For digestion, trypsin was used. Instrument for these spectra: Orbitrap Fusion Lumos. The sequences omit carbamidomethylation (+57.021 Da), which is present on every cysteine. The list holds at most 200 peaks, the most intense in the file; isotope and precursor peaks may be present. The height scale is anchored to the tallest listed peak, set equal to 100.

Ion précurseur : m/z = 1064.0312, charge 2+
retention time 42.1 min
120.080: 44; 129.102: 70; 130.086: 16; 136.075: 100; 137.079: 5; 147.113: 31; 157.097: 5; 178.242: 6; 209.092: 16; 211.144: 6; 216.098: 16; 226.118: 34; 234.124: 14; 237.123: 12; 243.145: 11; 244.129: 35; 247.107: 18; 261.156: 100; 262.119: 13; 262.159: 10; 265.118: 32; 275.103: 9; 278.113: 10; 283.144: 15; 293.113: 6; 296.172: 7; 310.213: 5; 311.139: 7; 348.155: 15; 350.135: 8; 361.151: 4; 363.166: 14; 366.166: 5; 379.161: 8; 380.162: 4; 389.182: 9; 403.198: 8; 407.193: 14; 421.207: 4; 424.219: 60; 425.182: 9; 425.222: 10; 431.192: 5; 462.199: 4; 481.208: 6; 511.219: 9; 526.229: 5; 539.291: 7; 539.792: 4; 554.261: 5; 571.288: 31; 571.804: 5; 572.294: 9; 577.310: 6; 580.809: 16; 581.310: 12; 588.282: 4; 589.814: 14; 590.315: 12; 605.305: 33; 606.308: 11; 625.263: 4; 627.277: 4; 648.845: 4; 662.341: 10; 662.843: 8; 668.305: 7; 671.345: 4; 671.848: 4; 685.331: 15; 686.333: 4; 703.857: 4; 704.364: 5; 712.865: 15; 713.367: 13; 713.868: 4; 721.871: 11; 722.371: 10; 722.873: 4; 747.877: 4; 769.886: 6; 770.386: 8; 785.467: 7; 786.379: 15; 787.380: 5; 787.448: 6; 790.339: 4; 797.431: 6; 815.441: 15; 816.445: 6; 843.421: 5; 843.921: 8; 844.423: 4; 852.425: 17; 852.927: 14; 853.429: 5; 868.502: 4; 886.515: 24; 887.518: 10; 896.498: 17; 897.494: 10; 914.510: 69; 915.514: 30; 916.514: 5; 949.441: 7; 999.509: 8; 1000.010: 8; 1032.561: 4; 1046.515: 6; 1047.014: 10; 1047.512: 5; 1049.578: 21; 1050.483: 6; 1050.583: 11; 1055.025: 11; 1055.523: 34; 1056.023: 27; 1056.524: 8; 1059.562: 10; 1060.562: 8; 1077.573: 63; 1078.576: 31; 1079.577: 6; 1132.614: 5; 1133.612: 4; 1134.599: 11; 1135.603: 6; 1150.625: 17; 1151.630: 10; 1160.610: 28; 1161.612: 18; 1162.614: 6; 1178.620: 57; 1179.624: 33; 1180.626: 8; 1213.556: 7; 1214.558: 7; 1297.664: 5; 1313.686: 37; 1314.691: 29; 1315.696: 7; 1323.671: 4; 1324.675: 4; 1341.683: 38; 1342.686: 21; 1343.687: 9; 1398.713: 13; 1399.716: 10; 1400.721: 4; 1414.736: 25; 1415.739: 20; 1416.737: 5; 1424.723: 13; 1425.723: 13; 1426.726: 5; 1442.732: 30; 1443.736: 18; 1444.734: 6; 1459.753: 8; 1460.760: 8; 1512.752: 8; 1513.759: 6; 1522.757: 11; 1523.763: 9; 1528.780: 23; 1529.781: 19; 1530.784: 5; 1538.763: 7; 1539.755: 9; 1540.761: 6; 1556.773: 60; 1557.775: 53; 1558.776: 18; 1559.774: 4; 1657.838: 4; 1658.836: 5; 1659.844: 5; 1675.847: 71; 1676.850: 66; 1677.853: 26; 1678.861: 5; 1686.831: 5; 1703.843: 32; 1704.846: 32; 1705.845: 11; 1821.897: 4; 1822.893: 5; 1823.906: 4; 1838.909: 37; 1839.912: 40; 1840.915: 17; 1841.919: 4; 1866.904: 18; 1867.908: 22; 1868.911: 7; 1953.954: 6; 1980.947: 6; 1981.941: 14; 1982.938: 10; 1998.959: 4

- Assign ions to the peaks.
  147.113 [y1 +K], 261.156 [y2 +N], 424.219 [y3 +Y], 571.288 [y4 +F], 685.331 [y5 +N], 786.379 [y6 +T], 949.441 [y7 +Y], 1050.483 [y8 +T], 1213.556 [y9 +Y], 1522.757 [y12 +PLV], 999.509 [y16^2], 293.113 [b2 +EY], 350.135 [b3 +G], 605.305 [b5 +VR], 815.441 [b7 +PL], 914.510 [b8 +V], 1077.573 [b9 +Y], 539.291 [b9^2], 1178.620 [b10 +T], 589.814 [b10^2], 1341.683 [b11 +Y], 671.345 [b11^2], 1442.732 [b12 +T], 721.871 [b12^2], 1556.773 [b13 +N], 1703.843 [b14 +F], 852.425 [b14^2], 1866.904 [b15 +Y], 1980.947 [b16 +N], 129.102 [y1-H2O], 130.086 [y1-NH3], 243.145 [y2-H2O], 244.129 [y2-NH3], 407.193 [y3-NH3], 554.261 [y4-NH3], 668.305 [y5-NH3], 275.103 [b2-H2O], 431.192 [b4-H2O], 588.282 [b5-NH3], 797.431 [b7-H2O], 896.498 [b8-H2O], 1059.562 [b9-H2O], 1160.610 [b10-H2O], 580.809 [b10-H2O^2], 1323.671 [b11-H2O], 662.341 [b11-H2O^2], 1424.723 [b12-H2O], 712.865 [b12-H2O^2], 1538.763 [b13-H2O], 1539.755 [b13-NH3], 769.886 [b13-H2O^2], 1686.831 [b14-NH3], 843.421 [b14-H2O^2], 265.118 [a2], 577.310 [a5], 787.448 [a7], 886.515 [a8], 1049.578 [a9], 1150.625 [a10], 1313.686 [a11], 1414.736 [a12], 1528.780 [a13], 1675.847 [a14], 1838.909 [a15], 1055.025 [precursor-H2O^2], 1055.523 [precursor-NH3^2], 157.097 [GV internal], 211.144 [PL internal], 216.098 [TN internal], 234.124 [NF-CO internal], 262.119 [NF internal], 278.113 [YN internal], 283.144 [FY-CO internal], 310.213 [PLV internal], 311.139 [FY internal], 348.155 [TYT-H2O internal], 361.151 [YTN-H2O internal], 363.166 [TNF internal], 366.166 [TYT internal], 379.161 [YTN internal], 425.182 [NFY internal], 526.229 [YTNF internal], 120.080 [immonium F], 136.075 [immonium Y], 137.079 [immonium Y M+1], 262.159 [y2 M+1], 380.162 [YTN internal M+1], 425.222 [y3 M+1], 539.792 [b9^2 M+1], 572.294 [y4 M+1], 581.310 [b10-H2O^2 M+1], 590.315 [b10^2 M+1], 606.308 [b5 M+1], 662.843 [b11-H2O^2 M+1], 671.848 [b11^2 M+1], 686.333 [y5 M+1], 713.367 [b12-H2O^2 M+1], 713.868 [b12-H2O^2 M+2], 722.371 [b12^2 M+1], 722.873 [b12^2 M+2], 770.386 [b13-H2O^2 M+1], 787.380 [y6 M+1], 816.445 [b7 M+1], 843.921 [b14-H2O^2 M+1], 844.423 [b14-H2O^2 M+2], 852.927 [b14^2 M+1], 853.429 [b14^2 M+2], 887.518 [a8 M+1], 897.494 [b8-H2O M+1], 915.514 [b8 M+1], 916.514 [b8 M+2], 1000.010 [y16^2 M+1], 1050.583 [a9 M+1], 1056.023 [precursor-NH3^2 M+1], 1056.524 [precursor-NH3^2 M+2], 1060.562 [b9-H2O M+1], 1078.576 [b9 M+1], 1079.577 [b9 M+2], 1151.630 [a10 M+1], 1161.612 [b10-H2O M+1], 1162.614 [b10-H2O M+2], 1179.624 [b10 M+1], 1180.626 [b10 M+2], 1214.558 [y9 M+1], 1314.691 [a11 M+1], 1315.696 [a11 M+2], 1324.675 [b11-H2O M+1], 1342.686 [b11 M+1], 1343.687 [b11 M+2], 1415.739 [a12 M+1], 1416.737 [a12 M+2], 1425.723 [b12-H2O M+1], 1426.726 [b12-H2O M+2], 1443.736 [b12 M+1], 1444.734 [b12 M+2], 1523.763 [y12 M+1], 1529.781 [a13 M+1], 1530.784 [a13 M+2], 1540.761 [b13-NH3 M+1], 1557.775 [b13 M+1], 1558.776 [b13 M+2], 1559.774 [b13 M+3], 1676.850 [a14 M+1], 1677.853 [a14 M+2], 1678.861 [a14 M+3], 1704.846 [b14 M+1], 1705.845 [b14 M+2], 1839.912 [a15 M+1], 1840.915 [a15 M+2], 1841.919 [a15 M+3], 1867.908 [b15 M+1], 1868.911 [b15 M+2], 1981.941 [b16 M+1], 1982.938 [b16 M+2]

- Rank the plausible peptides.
  1. EYGVRPLVYTYTNFYNK | 99%

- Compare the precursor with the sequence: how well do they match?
  Calculated m/z: 1064.0309; error: +0.3 ppm.